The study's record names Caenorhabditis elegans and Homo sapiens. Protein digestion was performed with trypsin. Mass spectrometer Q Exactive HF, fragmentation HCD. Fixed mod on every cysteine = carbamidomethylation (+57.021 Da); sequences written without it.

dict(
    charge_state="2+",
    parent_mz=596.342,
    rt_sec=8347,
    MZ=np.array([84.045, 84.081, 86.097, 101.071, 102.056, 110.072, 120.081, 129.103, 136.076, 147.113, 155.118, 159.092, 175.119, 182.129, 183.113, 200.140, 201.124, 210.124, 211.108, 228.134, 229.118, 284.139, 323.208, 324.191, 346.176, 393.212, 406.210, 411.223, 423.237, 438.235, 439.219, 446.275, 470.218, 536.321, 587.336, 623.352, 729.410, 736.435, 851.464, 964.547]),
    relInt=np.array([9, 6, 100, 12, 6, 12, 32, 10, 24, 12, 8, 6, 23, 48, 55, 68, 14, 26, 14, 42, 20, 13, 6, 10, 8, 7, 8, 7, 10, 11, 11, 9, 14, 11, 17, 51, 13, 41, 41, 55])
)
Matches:
- QVLDISITFR (99%)
Elemental formula: C54H90N14O16
Calculated mass: 1190.6659 Da
Matched intensity: 77%
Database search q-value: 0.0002
Protein match: Hyaluronan/mRNA-binding protein domain-containing protein (vig-1, H2KYR1)
Location: 311-320
Organism: Caenorhabditis elegans
Measured neutral mass: 1190.669 Da
Fragment assignments: 175.119 y1+ | 423.237 y3+ | 536.321 y4+ | 623.352 y5+ | 736.435 y6+ | 851.464 y7+ | 964.547 y8+ | 228.134 b2+ | 406.210 y3-NH3+ | 210.124 b2-H2O+ | 211.108 b2-NH3+ | 323.208 b3-H2O+ | 324.191 b3-NH3+ | 438.235 b4-H2O+ | 439.219 b4-NH3+ | 101.071 a1+ | 200.140 a2+ | 587.336 precursor-H2O++ | 183.113 internal-IS-H2O | 201.124 internal-IS | 229.118 internal-LD | 84.045 imm Q-NH3 | 86.097 imm L/I | 120.081 imm F